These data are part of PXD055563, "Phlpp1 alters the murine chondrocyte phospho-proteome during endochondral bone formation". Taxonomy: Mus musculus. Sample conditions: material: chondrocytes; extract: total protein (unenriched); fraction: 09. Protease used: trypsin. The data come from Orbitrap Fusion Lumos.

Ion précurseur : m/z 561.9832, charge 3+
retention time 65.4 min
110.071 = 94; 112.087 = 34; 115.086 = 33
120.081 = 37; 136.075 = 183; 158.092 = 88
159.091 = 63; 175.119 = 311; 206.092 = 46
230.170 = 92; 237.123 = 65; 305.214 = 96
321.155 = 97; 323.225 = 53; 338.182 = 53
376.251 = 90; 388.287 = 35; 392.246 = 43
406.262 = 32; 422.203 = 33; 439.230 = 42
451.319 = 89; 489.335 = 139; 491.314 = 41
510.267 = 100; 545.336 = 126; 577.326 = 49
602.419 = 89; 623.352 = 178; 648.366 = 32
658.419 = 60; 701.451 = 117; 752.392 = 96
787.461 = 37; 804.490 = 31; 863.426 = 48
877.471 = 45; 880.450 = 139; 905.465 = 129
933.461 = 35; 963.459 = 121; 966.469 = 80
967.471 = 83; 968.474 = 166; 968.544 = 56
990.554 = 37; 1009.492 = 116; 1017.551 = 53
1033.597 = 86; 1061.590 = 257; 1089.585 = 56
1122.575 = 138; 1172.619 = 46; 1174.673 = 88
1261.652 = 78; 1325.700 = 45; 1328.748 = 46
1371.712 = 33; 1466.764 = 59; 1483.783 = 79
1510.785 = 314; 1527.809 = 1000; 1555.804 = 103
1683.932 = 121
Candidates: {"[TMTpro]-TRLEQEIATYR": "99%"}
Molecular formula: C67[13C]7H123N19[15N]2O23; Theoretical neutral mass: 1682.9276 Da; Error: +0.1 ppm; Cleavages seen: 10 of 10; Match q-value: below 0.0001; Neutral mass: 1682.928 Da; Order not fixed by the main ion series: none
What each peak is:
ion	m/z
y_1	175.119
y_2	338.182
y_3	439.230
y_4	510.267
y_5	623.352
y_6	752.392
y_7	880.450
y_8	1009.492
y_9	1122.575
b_1	406.262
b_4	804.490
b_6	1061.590
b_7	1174.673
y_1-NH3	158.092
y_2-NH3	321.155
y_3-NH3	422.203
y_7-NH3	863.426
y_10-NH3	1261.652
b_2-NH3	545.336
b_3-NH3	658.419
b_4-NH3	787.461
b_9-H2O	1328.748
a_6	1033.597
precursor	1683.932
immonium R-NH3	112.087
immonium Y	136.075
intact tag	305.214